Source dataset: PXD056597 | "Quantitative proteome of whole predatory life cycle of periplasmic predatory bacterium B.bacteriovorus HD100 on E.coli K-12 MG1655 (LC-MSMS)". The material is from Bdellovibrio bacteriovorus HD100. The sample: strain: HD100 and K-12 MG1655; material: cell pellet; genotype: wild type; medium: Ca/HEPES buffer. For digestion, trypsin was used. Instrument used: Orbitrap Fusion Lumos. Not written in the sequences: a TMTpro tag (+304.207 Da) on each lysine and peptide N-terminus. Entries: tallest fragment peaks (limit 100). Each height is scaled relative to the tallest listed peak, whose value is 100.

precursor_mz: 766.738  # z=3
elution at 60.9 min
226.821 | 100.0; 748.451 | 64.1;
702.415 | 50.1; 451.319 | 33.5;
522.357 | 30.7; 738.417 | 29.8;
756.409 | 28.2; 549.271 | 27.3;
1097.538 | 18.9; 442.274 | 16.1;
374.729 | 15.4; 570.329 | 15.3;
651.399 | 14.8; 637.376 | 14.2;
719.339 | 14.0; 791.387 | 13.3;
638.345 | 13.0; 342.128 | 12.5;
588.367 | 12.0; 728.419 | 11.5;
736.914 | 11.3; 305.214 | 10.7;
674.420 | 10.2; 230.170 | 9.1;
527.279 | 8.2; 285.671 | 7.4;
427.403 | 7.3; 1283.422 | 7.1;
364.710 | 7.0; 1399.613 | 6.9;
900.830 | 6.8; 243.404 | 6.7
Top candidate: HQWPEDPADGIPEAK (confidence 99%)
Chemical formula: C91[13C]14H158N22[15N]4O31
Monoisotopic mass: 2297.1937 Da
Share of listed intensity explained: 51%
Bond coverage: 9 of 14
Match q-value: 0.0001
Measured neutral mass: 2297.192 Da
Order not fixed by the main ion series: P4-D6, P7-G10
Assigned peaks: {"b2^2": 285.671, "tag ion": 305.214, "PED internal": 342.128, "y4^2": 374.729, "b1": 442.274, "y1": 451.319, "y2": 522.357, "b6^2": 549.271, "b2": 570.329, "y3": 651.399, "b10^2": 719.339, "a3": 728.419, "y4": 748.451, "b3": 756.409, "b6": 1097.538}